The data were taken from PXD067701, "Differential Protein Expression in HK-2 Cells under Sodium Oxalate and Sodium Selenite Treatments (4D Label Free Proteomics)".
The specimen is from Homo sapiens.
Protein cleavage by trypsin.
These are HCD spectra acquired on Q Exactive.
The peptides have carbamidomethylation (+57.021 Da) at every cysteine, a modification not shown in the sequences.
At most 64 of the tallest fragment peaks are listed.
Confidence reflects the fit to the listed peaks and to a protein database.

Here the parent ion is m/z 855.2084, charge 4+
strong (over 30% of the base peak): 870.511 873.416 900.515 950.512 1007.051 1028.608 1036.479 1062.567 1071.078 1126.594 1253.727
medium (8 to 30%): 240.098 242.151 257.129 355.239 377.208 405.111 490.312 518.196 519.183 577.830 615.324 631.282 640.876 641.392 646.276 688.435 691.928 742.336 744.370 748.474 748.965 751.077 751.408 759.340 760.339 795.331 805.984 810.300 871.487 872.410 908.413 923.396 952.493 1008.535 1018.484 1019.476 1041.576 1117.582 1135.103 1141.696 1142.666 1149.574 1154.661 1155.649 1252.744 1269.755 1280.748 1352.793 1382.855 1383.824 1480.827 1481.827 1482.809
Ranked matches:
1) ILQMEEEYIQQLCEDIIQLKPDVVITEK 99%
Monoisotopic mass: 3416.7459 Da; Intensity explained: 64%; Bond coverage: 19 of 27; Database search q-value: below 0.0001; Protein match: T-complex protein 1 subunit gamma (CCT3, P49368); Species: Homo sapiens; Measured neutral mass: 3416.804 Da
Assigned peaks: y16^2 950.51 | b8 1036.48 | y8 900.52 | y17^2 1007.05 | b7 873.42 | y9 1028.61 | y18^2 1071.08 | y19-NH3^2 1126.59 | y15^2 870.51 | y18-NH3^2 1062.57 | LQ internal 242.15 | y10 1141.70 | y3 377.21 | b3 355.24 | y11 1269.76 | QMEE internal 518.20 | y14^2 805.98 | b9 1149.57 | y12 1382.86 | QQ internal 257.13 | b6 744.37 | CED internal 405.11 | y11-NH3 1252.74 | y12^2 691.93 | y13^2 748.47 | b5 615.32 | MEEE internal 519.18 | y6 688.44 | b8-H2O 1018.48